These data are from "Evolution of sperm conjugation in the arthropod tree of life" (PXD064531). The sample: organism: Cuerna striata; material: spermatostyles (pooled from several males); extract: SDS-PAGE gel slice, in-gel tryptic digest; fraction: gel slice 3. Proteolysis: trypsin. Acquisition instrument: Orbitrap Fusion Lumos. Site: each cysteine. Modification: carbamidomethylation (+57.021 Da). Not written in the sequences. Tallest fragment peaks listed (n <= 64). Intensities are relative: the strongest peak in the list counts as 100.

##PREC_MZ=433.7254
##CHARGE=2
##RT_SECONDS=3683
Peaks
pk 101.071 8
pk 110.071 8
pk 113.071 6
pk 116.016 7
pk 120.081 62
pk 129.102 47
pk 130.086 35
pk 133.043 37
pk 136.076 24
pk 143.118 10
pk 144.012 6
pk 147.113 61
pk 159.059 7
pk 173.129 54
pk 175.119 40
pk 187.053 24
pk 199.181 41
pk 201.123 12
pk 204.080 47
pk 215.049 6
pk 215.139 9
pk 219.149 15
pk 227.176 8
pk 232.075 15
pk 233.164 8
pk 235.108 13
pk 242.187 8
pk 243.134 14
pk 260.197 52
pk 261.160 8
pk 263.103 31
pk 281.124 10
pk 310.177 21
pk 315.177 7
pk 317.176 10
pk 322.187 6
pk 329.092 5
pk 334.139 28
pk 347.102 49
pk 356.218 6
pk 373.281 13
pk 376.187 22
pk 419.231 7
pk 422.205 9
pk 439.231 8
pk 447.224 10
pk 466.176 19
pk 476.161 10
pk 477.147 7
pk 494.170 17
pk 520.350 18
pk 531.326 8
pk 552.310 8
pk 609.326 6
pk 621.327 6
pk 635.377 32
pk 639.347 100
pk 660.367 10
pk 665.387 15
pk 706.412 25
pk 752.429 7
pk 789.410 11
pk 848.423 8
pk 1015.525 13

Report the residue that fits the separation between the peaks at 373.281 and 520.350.
Here the gap is 147.069, a match for phenylalanine (F) with its residue mass of 147.068.

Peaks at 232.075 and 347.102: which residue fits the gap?
The gap equals 115.027 and corresponds to aspartate (D), which has a residue mass of 115.027.

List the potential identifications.
CADFILK
Probability correct: 99%

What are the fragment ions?
120.081,imm. F
129.102,y1-H2O+
130.086,y1-NH3+
133.043,a1+
147.113,y1+
204.080,a2+
232.075,b2+
242.187,y2-H2O+
260.197,y2+
329.092,b3-H2O+
334.139,int. ADF
347.102,b3+
373.281,y3+
376.187,int. DFI
447.224,int. ADFI
466.176,a4+
476.161,b4-H2O+
494.170,b4+
520.350,y4+
635.377,y5+
706.412,y6+

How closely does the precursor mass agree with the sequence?
We calculate m/z 433.7257, so the error is -0.6 ppm.